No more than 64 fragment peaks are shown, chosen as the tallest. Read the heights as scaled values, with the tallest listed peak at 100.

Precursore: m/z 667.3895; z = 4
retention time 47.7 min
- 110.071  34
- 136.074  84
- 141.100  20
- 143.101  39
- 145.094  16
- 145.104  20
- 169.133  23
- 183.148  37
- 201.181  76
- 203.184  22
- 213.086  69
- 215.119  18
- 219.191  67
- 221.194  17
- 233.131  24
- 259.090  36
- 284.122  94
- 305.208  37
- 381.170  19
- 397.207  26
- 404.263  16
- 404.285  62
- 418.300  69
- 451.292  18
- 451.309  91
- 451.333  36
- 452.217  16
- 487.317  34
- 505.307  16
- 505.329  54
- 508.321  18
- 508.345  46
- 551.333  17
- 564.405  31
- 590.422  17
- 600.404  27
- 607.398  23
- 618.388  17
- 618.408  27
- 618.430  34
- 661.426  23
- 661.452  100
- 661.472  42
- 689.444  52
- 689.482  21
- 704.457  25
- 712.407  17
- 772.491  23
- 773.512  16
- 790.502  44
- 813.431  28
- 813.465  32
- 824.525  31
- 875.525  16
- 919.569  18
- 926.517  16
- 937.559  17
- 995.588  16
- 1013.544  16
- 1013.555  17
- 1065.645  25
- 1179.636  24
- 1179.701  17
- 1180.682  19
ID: (itraq8)-LSIATFQNPAPDAIVYPLK(itraq8), very strong
PTMs: an iTRAQ 8-plex tag on the N-terminus and an iTRAQ 8-plex tag on K19
Monoisotopic mass: 2665.5304 Da
Observed mass: 2665.529 Da
Assignments:
| m/z | ion |
|---|---|
| 661.452 | y3 |
| 284.122 | internal-APD |
| 136.074 | Y immonium |
| 418.300 | b1 |
| 505.329 | b2 |
| 689.444 | b4 |
| 790.502 | b5 |
| 487.317 | b2-H2O |
| 824.525 | y4 |
| 564.405 | y2 |
| 600.404 | b3-H2O |
| 618.408 | b3 |
| 397.207 | internal-PDAI |
| 1065.645 | b7 |
| 772.491 | b5-H2O |
| 919.569 | b6-H2O |
| 590.422 | a3 |
| 937.559 | b6 |
| 452.217 | internal-PAPDA |

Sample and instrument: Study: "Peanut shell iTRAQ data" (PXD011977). The sample derives from Arachis hypogaea. The sample: run type: fraction series; material: shell; extract: high-pH reversed-phase peptide fraction; itraq channels: mixed treatment conditions. Digestion was done with trypsin. Instrument: TripleTOF 5600.